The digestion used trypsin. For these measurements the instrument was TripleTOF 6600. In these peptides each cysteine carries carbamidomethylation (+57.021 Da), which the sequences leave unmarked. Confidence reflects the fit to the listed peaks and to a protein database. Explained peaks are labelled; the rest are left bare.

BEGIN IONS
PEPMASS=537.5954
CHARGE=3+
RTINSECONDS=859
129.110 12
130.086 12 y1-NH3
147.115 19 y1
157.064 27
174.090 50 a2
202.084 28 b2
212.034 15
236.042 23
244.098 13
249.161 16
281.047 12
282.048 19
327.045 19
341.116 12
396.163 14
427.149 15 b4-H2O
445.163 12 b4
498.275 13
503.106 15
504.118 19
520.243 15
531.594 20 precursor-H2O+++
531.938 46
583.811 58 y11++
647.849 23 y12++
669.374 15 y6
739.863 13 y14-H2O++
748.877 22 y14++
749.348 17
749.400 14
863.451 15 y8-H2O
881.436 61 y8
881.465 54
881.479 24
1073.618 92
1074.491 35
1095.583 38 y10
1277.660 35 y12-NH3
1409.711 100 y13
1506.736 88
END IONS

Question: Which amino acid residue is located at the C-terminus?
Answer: K, that is, lysine.

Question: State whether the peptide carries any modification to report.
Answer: None to report.

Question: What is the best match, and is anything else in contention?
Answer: NSDQATLPDHSVAQK
Assignment confidence: high, 99%
Not ruled out: none found

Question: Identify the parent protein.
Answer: Myosin head (T265_07991, A0A074ZLR6), residues 583 to 597 (not unique: other genes encoding it, 1).

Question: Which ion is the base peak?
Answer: m/z 1409.711 = y13; the last 13 residues (DQATLPDHSVAQK), charge 1+.